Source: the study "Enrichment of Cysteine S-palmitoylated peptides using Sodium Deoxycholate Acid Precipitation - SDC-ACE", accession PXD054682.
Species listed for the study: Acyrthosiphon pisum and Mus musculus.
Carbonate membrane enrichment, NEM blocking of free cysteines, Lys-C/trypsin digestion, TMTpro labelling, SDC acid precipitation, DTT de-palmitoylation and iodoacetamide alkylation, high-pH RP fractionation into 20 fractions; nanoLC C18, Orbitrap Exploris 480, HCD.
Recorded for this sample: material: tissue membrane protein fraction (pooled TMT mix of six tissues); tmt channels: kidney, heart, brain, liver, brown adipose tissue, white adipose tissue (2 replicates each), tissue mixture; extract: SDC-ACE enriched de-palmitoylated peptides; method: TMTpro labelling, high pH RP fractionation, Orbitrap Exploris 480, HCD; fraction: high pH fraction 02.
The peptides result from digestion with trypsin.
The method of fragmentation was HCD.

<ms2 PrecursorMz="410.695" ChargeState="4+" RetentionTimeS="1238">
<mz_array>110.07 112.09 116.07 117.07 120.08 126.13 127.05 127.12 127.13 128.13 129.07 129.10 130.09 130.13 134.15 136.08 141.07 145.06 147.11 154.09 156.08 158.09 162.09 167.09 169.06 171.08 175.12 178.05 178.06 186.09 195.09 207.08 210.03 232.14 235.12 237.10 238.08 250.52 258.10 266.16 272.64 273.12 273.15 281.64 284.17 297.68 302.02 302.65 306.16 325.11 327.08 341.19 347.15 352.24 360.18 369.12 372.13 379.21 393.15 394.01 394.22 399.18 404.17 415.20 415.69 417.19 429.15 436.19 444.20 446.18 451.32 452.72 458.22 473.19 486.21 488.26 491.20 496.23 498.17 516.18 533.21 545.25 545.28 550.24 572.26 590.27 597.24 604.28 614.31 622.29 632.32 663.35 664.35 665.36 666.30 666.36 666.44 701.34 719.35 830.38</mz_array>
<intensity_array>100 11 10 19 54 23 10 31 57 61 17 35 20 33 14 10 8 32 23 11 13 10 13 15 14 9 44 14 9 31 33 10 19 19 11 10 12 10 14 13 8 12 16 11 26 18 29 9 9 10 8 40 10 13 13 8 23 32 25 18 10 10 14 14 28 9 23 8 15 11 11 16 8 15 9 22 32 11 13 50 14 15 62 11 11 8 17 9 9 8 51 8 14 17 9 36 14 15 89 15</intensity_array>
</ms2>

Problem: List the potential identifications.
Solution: NGPHGSVSGQSSGFGHK
Certainty: confident

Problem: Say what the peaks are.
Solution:
| m/z | ion |
|---|---|
| 110.07 | immonium H |
| 120.08 | immonium F |
| 129.10 | y1-H2O |
| 130.09 | y1-NH3 |
| 147.11 | y1 |
| 266.16 | y2-H2O |
| 273.12 | int SGQ |
| 273.15 | y5^2 |
| 284.17 | y2 |
| 341.19 | y3 |
| 360.18 | y7^2 |
| 399.18 | int GFGH |
| 415.20 | y8-H2O^2 |
| 415.69 | y8-NH3^2 |
| 444.20 | y9-NH3^2 |
| 446.18 | b5-NH3 |
| 452.72 | y9^2 |
| 488.26 | y4 |
| 496.23 | y10^2 |
| 533.21 | b6-NH3 |
| 545.28 | y5 |
| 550.24 | b6 |
| 614.31 | y6-H2O |
| 632.32 | y6 |
| 701.34 | y7-H2O |
| 719.35 | y7 |
| 830.38 | y8-NH3 |